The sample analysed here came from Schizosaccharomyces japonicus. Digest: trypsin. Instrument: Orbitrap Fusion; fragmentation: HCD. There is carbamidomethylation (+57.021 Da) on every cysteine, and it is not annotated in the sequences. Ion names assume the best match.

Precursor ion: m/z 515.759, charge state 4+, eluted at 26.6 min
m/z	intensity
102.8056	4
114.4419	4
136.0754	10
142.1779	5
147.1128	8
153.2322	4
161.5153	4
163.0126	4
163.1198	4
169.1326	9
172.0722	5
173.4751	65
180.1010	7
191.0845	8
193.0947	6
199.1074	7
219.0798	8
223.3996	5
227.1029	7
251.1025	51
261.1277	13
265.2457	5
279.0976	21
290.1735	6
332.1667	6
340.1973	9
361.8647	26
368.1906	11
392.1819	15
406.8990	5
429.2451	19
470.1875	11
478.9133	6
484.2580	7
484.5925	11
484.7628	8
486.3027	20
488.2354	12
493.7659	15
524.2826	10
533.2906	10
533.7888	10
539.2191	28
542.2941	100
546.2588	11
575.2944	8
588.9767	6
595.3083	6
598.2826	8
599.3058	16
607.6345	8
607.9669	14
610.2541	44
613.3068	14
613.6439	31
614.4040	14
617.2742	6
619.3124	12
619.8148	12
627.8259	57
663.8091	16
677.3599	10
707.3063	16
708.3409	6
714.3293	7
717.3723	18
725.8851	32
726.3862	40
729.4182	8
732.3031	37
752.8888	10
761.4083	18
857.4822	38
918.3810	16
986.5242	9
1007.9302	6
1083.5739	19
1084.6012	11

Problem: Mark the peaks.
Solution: 136.0754 (immonium Y); 147.1128 (y1); 172.0722 (internal-GN); 191.0845 (internal-M[Oxidation]A-CO); 199.1074 (internal-PE-CO); 219.0798 (internal-M[Oxidation]A); 227.1029 (internal-PE); 251.1025 (a2); 261.1277 (internal-LM[Oxidation]); 279.0976 (b2); 340.1973 (internal-KPN); 361.8647 (y10³⁺); 368.1906 (internal-PVGN); 392.1819 (b3); 429.2451 (y8²⁺); 470.1875 (internal-PEGAD); 484.2580 (y14³⁺); 484.5925 (y14³⁺+i); 484.7628 (y9-H2O²⁺); 486.3027 (y4); 493.7659 (y9²⁺); 533.2906 (y10-H2O²⁺); 533.7888 (y10-H2O²⁺+i); 539.2191 (b4); 542.2941 (y10²⁺); 546.2588 (b5-CH4SO); 598.2826 (internal-PEGADK); 610.2541 (b5); 614.4040 (y5); 619.3124 (y12-NH3²⁺); 619.8148 (y12-NH3²⁺+i); 627.8259 (y12²⁺); 677.3599 (y13²⁺); 707.3063 (b6); 717.3723 (y14-NH3²⁺); 725.8851 (y14²⁺); 726.3862 (y14²⁺+i); 729.4182 (y6); 752.8888 (y15-NH3²⁺); 761.4083 (y15²⁺); 857.4822 (y8); 986.5242 (y9); 1083.5739 (y10)

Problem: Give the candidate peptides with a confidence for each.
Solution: DYLM[Oxidation]APVGNPEGADKPNKK
Conf.: 0.99
Competing matches: none

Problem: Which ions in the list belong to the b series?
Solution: b2, b3, b4, b5 and b6.

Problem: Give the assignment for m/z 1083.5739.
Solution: m/z 1083.5739 corresponds to y10, i.e. the last 10 residues (PEGADKPNKK), charge 1+.